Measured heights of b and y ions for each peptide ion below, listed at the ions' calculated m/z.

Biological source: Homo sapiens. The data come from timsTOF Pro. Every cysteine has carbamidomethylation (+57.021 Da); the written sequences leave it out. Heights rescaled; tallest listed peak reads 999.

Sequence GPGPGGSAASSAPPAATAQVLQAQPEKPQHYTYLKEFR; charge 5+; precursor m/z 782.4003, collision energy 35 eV
322.187 514 y(2)
366.177 659 b(5)
510.231 485 b(7)
560.295 979 y(8)^2
581.268 553 b(8)
628.825 534 y(9)^2
652.305 504 b(9)
692.409 689 y(5)
739.337 805 b(10)
741.380 815 y(11)^2
826.369 504 b(11)
855.472 601 y(6)
897.406 805 b(12)
918.476 601 y(14)^2
956.520 747 y(7)
1018.023 427 y(16)^2
1119.583 291 y(8)
1138.595 999 y(18)^2
1252.158 524 y(20)^2

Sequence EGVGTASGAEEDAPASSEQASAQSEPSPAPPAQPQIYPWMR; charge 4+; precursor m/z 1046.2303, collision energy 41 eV
589.292 709 y(4)
730.337 210 b(9)
742.379 659 y(12)^2
752.355 999 y(5)
826.424 579 y(14)^2
918.467 879 y(16)^2
988.422 819 b(11)
1090.533 300 y(19)^2
1090.550 549 y(8)
1174.486 440 b(13)
1205.086 310 y(22)^2
1271.539 569 b(14)

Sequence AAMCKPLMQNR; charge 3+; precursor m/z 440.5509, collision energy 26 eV
274.122 474 b(3)
417.220 536 y(3)
443.750 603 y(7)^2
548.261 413 y(4)
573.267 524 b(10)^2
624.804 50 y(10)^2
659.300 273 b(6)
661.345 50 y(5)
758.398 999 y(6)
772.384 190 b(7)
886.493 117 y(7)
1046.523 212 y(8)

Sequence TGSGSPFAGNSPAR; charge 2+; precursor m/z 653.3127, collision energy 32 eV
246.108 659 b(3)
390.162 999 b(5)
430.241 572 y(4)
544.284 699 y(5)
601.305 882 y(6)
634.283 495 b(7)
672.342 941 y(7)
705.320 495 b(8)
819.411 495 y(8)
916.464 834 y(9)
963.417 417 b(11)
1003.496 213 y(10)
1060.517 504 y(11)
1147.549 543 y(12)

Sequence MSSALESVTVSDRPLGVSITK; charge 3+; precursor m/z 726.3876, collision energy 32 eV
219.080 649 b(2)
248.160 686 y(2)
377.149 641 b(4)
448.277 388 y(4)
490.233 544 b(5)
604.366 194 y(6)
636.370 649 y(12)^2
686.893 999 y(13)^2
736.428 663 y(14)^2
779.944 544 y(15)^2
844.465 440 y(16)^2
901.007 738 y(17)^2
936.525 552 y(18)^2
980.042 515 y(19)^2
1023.557 581 y(20)^2

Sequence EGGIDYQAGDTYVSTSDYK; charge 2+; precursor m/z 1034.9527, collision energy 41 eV
244.093 169 b(3)
310.176 346 y(2)
357.177 459 b(4)
472.204 572 b(5)
512.235 346 y(4)
613.283 999 y(5)
635.267 693 b(6)
700.315 443 y(6)
763.326 758 b(7)
799.383 491 y(7)
834.363 491 b(8)
962.447 72 y(8)
1006.411 370 b(10)
1063.494 72 y(9)
1107.459 508 b(11)
1235.543 580 y(11)
1306.580 685 y(12)
1434.638 234 y(13)
1456.623 153 b(14)

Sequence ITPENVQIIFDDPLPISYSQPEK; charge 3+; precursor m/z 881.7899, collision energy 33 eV
373.208 836 y(3)
524.769 999 y(9)^2
588.299 439 y(5)
629.838 637 y(11)^2
654.346 86 b(6)
687.351 879 y(12)^2
751.362 405 y(6)
782.404 964 b(7)
818.399 482 y(14)^2
838.394 594 y(7)
874.941 749 y(15)^2
895.488 284 b(8)
931.483 594 y(16)^2
951.478 353 y(8)
995.512 396 y(17)^2
1008.572 508 b(9)
1048.531 439 y(9)
1258.668 164 y(11)
1270.668 301 b(11)
1635.790 215 y(14)

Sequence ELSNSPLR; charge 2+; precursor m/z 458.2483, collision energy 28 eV
330.166 727 b(3)
385.256 495 y(3)
444.209 921 b(4)
472.288 873 y(4)
586.331 999 y(5)
673.363 951 y(6)

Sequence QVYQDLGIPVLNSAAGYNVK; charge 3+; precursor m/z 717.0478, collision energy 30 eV
360.224 581 y(3)
580.309 890 y(5)
616.835 999 y(12)^2
634.283 91 b(5)
651.346 372 y(6)
673.377 381 y(13)^2
722.383 681 y(7)
747.367 881 b(6)
804.389 527 b(7)
809.415 372 y(8)
815.944 872 y(16)^2
917.473 599 b(8)
923.458 300 y(9)
1036.542 454 y(10)
1135.611 409 y(11)
1232.663 227 y(12)

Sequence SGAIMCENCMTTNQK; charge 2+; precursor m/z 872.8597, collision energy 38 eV
329.182 999 b(4)
389.214 743 y(3)
460.222 488 b(5)
490.262 914 y(4)
591.310 713 y(5)
620.253 519 b(6)
722.350 201 y(6)
749.296 713 b(7)
863.339 565 b(8)
882.381 310 y(7)
996.424 457 y(8)
1023.369 720 b(9)
1125.466 302 y(9)
1285.497 434 y(10)
1416.537 287 y(11)